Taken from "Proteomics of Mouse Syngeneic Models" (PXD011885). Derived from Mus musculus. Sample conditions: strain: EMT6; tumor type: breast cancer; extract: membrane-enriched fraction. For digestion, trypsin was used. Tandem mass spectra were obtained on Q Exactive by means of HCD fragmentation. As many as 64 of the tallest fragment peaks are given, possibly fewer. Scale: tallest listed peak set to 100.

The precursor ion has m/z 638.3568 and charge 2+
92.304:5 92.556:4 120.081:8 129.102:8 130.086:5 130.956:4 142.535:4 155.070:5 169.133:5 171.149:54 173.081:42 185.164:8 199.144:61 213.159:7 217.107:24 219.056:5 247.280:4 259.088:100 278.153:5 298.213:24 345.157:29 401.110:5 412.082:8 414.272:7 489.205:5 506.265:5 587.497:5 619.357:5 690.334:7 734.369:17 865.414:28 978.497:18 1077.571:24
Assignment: VVVLMDLEVMK (prob. 0.99)
Share of listed intensity explained: 50%; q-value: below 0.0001; Protein: Replication protein A 70 kDa DNA-binding subunit (Rpa1, Q8VEE4); Protein's organism: Mus musculus; Measured neutral mass: 1274.699 Da; Order not shown by the fragments: E8-V9, M10-K11
Peak identities:
y1-H2O+ 129.102
y1-NH3+ 130.086
a2+ 171.149
VL-CO internal 185.164
b2+ 199.144
VL internal 213.159
y2+ 278.153
b3+ 298.213
MDLE internal 489.205
y4+ 506.265
y5+ 619.357
y6+ 734.369
y7+ 865.414
y8+ 978.497
y9+ 1077.571